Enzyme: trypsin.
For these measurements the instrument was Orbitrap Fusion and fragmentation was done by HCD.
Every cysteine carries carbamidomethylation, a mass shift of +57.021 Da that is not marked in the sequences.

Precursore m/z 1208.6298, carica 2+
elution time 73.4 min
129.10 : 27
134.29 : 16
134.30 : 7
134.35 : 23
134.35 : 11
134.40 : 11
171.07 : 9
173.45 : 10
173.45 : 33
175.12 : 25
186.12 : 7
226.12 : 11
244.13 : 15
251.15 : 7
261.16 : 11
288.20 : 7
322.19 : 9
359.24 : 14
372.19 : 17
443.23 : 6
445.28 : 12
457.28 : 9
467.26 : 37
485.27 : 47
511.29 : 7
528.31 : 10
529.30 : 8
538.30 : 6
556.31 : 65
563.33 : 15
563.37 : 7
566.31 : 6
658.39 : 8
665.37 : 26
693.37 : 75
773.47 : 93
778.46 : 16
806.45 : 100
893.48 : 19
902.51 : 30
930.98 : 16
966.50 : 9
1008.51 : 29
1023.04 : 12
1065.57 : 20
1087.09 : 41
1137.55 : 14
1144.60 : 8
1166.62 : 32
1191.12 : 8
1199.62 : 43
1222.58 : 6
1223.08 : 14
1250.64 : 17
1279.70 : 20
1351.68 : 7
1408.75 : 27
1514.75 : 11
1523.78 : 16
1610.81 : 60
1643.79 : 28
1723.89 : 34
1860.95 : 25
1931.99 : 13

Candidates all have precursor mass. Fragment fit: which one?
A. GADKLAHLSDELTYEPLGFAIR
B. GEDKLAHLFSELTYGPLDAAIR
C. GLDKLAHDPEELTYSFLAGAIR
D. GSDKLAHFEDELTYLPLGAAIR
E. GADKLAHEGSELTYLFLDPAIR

Choice A (GADKLAHLSDELTYEPLGFAIR).

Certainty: 99%
Labelled peaks: y1 (175.12), int. DK (244.13), int. HL (251.15), y2 (288.20), int. LAH (322.19), y3 (359.24), b4 (372.19), a5 (457.28), b5-H2O (467.26), b5 (485.27), a6 (528.31), b6-H2O (538.30), b6 (556.31), y5 (563.33), a7 (665.37), b7 (693.37), y7 (773.47), a8 (778.46), b8 (806.45), b9 (893.48), y8 (902.51), y16++ (930.98), y17++ (966.50), b10 (1008.51), y18++ (1023.04), y9 (1065.57), y19++ (1087.09), b11 (1137.55), y20++ (1144.60), y10 (1166.62), p-H2O++ (1199.62), b12 (1250.64), y11 (1279.70), b13 (1351.68), y12 (1408.75), b14 (1514.75), y13 (1523.78), y14 (1610.81), b15 (1643.79), y15 (1723.89), y16 (1860.95), y17 (1931.99)